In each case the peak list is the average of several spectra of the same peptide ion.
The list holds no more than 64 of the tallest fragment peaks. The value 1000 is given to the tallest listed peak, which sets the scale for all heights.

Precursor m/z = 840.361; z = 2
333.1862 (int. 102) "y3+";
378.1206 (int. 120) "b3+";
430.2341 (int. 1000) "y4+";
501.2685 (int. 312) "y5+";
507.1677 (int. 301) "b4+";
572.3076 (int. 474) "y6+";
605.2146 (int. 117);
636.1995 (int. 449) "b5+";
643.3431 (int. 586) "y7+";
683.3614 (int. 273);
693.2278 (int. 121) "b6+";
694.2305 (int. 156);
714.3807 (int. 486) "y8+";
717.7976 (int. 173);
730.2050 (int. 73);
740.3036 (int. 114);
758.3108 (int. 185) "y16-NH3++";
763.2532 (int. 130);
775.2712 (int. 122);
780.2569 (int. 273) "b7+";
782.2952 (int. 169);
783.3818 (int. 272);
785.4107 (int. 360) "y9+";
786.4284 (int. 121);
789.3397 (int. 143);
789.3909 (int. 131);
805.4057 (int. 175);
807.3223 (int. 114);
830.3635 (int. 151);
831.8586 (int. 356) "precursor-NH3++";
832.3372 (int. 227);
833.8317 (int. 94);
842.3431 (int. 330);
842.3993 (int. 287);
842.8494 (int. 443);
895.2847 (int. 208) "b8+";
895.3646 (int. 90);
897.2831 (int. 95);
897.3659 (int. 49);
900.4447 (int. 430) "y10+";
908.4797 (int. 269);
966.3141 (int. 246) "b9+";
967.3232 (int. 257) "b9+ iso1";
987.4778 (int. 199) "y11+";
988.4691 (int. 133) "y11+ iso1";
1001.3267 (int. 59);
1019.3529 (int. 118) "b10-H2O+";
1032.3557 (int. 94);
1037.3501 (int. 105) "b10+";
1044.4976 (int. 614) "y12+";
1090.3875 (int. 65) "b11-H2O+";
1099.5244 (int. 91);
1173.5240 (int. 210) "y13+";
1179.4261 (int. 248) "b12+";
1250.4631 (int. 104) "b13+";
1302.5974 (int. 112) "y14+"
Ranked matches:
1. FDDEEGSDAAAAAPSAR (99%)
PTMs: none; Monoisotopic mass: 1678.7071 Da; Cleavages seen: 12 of 16; Residues the ladder does not order: F1-D3, S15-R17

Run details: The sample was sourced from Zea mays. Fragmented by CID.